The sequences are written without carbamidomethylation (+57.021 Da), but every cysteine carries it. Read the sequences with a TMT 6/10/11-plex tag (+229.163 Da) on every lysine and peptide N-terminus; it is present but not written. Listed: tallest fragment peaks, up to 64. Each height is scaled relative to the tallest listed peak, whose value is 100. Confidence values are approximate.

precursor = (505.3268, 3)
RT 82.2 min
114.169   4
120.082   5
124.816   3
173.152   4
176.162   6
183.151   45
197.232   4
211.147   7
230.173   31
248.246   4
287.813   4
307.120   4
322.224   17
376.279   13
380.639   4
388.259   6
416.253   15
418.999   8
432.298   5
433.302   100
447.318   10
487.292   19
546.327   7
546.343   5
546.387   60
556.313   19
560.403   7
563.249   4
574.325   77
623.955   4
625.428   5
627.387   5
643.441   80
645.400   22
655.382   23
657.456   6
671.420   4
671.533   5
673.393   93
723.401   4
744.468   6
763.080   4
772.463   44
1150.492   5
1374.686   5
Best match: WASVVVPLGK - 0.99
PTMs: only the fixed ones
Formula: C67[13C]8H122N14[15N]2O16
Monoisotopic mass: 1512.9434 Da
Explained intensity: 85%
Backbone bonds with an ion: 9 of 9
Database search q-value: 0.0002
Observed mass: 1512.959 Da
Stretches of unproven order: none
Peak identities: 183.151 internal PL-CO; 211.147 internal PL; 230.173 whole tag; 322.224 y4++; 376.279 y1+; 388.259 a1+; 416.253 b1+; 433.302 y2+; 487.292 b2+; 546.327 a3+; 546.387 y3+; 556.313 b3-H2O+; 574.325 b3+; 625.428 y4-H2O+; 643.441 y4+; 645.400 a4+; 655.382 b4-H2O+; 673.393 b4+; 744.468 a5+; 772.463 b5+

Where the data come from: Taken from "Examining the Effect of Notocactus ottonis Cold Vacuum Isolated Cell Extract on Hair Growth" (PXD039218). The sample: organism: Mus musculus; material: skin; treatment: vehicle (propylene glycol, ethanol, water); time: 1 week; fraction: 4. The digestion used trypsin. The instrument in this experiment was Q Exactive; ions were fragmented by HCD.